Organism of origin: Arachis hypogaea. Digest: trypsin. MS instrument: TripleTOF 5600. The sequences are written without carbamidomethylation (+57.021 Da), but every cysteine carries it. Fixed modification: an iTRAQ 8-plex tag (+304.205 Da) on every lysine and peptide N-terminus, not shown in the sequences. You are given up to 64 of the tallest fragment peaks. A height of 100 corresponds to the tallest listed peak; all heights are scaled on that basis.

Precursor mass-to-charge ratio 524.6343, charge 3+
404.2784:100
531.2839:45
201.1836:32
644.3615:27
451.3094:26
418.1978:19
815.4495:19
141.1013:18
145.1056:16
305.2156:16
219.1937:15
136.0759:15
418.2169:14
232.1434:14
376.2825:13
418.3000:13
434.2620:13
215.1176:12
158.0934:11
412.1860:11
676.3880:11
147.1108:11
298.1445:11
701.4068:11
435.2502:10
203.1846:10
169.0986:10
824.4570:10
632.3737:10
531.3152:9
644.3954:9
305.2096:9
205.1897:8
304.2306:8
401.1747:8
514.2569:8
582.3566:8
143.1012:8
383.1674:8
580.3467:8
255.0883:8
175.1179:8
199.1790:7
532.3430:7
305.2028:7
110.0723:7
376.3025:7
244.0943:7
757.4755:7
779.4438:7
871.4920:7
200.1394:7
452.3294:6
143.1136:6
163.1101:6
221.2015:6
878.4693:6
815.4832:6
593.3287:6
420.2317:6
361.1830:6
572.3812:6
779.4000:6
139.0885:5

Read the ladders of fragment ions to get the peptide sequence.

The 3+ precursor ion, m/z 524.6343, has neutral mass 1570.881 Da.

y-ion series, C-terminus onward, starting at 19.018 (water plus a proton):
y1 175.1179: +156.1001 = R
y2 232.1434: +57.0255 = G
y3 361.1830: +129.0396 = E
y4 418.1978: +57.0148 = G
y5 531.2839: +113.0861 = L/I
y6 644.3615: +113.0776 = L/I
y8 871.4920: +227.1305 = a gap, perhaps A + R, or L/I + N, or Q + V
MH+ - last y ion: 700.40 = a stretch of undetermined residues

The b-ion series, read from the N-terminus, with a start of 1.007 (one proton):
b1 404.2784: +403.2711 = V with the terminal +304.21
b3 572.3812: +168.1028 = a gap, perhaps A + P
b4 701.4068: +129.0256 = E
b5 815.4495: +114.0427 = N

Across the two ladders, b 815.4495 to the complement of y 644.3615: 113.08 = L/I

So far the sequence reads V[gap 168.1028]ENLLLGEGR, with masses in place of the unread parts. Mass does not tell L from I, so L stands for either.

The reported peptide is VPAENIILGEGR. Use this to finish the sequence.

Gap 168.1028 -> PA (168.090)
Total: 1570.899 Da calculated, 1570.881 Da from the precursor.

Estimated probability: 0.99
Peak assignments: 404.2784 (b(1)), 531.2839 (y(5)), 644.3615 (y(6)), 418.1978 (y(4)), 815.4495 (b(5)), 141.1013 (int. PA-28), 232.1434 (y(2)), 376.2825 (a(1)), 215.1176 (y(2)-17), 158.0934 (y(1)-17), 412.1860 (int. PAEN), 701.4068 (b(4)), 169.0986 (int. PA), 305.2096 (tag ion), 401.1747 (y(4)-17), 514.2569 (y(5)-17), 175.1179 (y(1)), 244.0943 (int. EN), 871.4920 (y(8)), 361.1830 (y(3)), 572.3812 (b(3))